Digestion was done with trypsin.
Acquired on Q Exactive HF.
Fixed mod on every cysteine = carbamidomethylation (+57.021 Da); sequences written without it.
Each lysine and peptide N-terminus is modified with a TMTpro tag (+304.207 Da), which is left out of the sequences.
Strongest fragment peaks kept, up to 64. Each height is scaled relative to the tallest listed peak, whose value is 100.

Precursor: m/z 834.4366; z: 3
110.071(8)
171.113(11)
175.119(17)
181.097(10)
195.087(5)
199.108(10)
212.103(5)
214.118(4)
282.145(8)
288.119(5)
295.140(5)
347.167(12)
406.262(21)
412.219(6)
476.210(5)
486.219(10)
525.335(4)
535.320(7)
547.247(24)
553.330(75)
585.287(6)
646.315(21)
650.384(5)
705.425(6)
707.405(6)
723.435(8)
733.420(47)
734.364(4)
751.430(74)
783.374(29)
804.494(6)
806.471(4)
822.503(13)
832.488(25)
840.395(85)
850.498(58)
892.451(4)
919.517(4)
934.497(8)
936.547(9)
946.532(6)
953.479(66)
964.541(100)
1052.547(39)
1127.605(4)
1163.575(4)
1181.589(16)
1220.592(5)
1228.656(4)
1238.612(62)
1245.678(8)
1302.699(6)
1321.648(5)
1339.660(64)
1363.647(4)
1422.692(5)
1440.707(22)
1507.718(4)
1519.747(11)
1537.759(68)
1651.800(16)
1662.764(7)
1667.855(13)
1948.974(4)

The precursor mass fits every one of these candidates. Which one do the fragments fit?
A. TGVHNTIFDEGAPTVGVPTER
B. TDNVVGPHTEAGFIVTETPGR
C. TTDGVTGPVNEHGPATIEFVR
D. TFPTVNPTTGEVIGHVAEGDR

Choice D, TFPTVNPTTGEVIGHVAEGDR. How many b and y ions match? 2 for A, 2 for B, 2 for C and 22 for D.

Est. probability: 0.99
Peak identities:
b(6)	964.541
y(8)	840.395
b(2)	553.330
b(4)	751.430
y(15)	1537.759
y(9)	953.479
y(13)	1339.660
y(12)	1238.612
b(5)	850.498
b(4)-H2O	733.420
y(10)	1052.547
y(7)	783.374
b(5)-H2O	832.488
y(5)	547.247
y(14)	1440.707
b(1)	406.262
y(6)	646.315
y(1)	175.119
y(16)	1651.800
y(11)	1181.589
a(5)	822.503
y(3)	347.167
IG internal	171.113
y(15)-H2O	1519.747
PTTGE internal	486.219
PT-H2O internal	181.097
PT internal	199.108
a(6)	936.547
immonium H	110.071
b(9)-H2O	1245.678
a(4)	723.435
b(2)-H2O	535.320
PTVN internal	412.219
b(10)-H2O	1302.699
b(6)-H2O	946.532
PTTGEV internal	585.287
y(4)	476.210
GH internal	195.087
NP internal	212.103
y(14)-H2O	1422.692
y(13)-H2O	1321.648
TGE internal	288.119
b(3)	650.384
y(12)-H2O	1220.592
a(2)	525.335
VN internal	214.118
y(11)-H2O	1163.575
y(19)	1948.974